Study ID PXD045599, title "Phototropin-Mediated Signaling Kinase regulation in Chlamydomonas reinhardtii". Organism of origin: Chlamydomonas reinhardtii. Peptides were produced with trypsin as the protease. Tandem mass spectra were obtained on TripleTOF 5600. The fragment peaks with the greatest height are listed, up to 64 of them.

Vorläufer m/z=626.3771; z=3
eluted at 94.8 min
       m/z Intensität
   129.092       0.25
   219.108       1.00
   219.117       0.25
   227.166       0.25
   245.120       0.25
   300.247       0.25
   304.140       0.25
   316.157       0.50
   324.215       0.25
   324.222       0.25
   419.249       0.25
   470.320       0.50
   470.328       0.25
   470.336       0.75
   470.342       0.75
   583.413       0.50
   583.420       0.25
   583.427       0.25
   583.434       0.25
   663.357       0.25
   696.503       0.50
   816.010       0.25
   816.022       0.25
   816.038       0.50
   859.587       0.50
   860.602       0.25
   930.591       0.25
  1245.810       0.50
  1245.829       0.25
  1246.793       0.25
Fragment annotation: 470.336 y4, 583.420 y5, 696.503 y6, 930.591 y8, 816.010 y15++, 219.117 a2, 663.357 internal-PFAAYL
Possible peptides:
  M(ox)VGLSKPFAAYLLPLLK (good, 90%)
Error: +10.6 ppm; Share of listed intensity explained: 23%; Bond coverage: 5 of 16; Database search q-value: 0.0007; Residues whose order the peaks leave open: M1-V2, G3-A9, A10-Y11, P14-K17